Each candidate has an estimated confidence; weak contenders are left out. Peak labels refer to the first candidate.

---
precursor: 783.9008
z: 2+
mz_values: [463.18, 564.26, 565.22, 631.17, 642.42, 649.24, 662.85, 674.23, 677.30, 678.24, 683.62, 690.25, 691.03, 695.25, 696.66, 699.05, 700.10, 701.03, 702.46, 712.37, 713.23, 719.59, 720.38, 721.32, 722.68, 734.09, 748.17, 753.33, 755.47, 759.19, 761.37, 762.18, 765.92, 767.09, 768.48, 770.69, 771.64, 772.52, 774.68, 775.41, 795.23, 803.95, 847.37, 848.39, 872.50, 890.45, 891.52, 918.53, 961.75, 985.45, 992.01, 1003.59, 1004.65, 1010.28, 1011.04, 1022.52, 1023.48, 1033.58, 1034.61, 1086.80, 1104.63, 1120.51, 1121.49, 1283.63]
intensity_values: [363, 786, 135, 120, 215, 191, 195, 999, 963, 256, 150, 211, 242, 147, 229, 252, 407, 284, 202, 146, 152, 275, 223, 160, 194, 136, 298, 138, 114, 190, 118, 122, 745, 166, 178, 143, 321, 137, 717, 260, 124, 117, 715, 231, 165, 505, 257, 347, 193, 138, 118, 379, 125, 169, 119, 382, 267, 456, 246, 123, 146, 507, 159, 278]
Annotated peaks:
ion	m/z
y3	463.18
y4	564.26
y4 isotope	565.22
y11 2+	642.42
b6	649.24
y5	677.30
y5 isotope	678.24
y12 2+	699.05
precursor-H2O 2+	774.68
y7	847.37
y7 isotope	848.39
b9-H2O	872.50
b9	890.45
b9 isotope	891.52
y8	918.53
b10-H2O	985.45
b10	1003.59
b10 isotope	1004.65
y9	1033.58
y9 isotope	1034.61
b11	1104.63
y10	1120.51
y10 isotope	1121.49
y11	1283.63
Best match: IGIYSDAGILTC(cam)QR
Certainty: high
Other possibilities: none close
Calculated mass: 1565.7872 Da
Cleavages seen: 9 of 13
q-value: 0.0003
Taxon: Ceratopteris richardii
Order taken from the database: I1-G2, G8-I9, C12-R14

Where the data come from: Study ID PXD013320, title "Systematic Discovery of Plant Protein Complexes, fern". The material is from Ceratopteris richardii. Sample conditions: run type: fraction series; material: frond extract; extract: native extract, size exclusion chromatography. For digestion, trypsin was used. The instrument used was Orbitrap Fusion. Fragment tolerance: 0.5 m/z.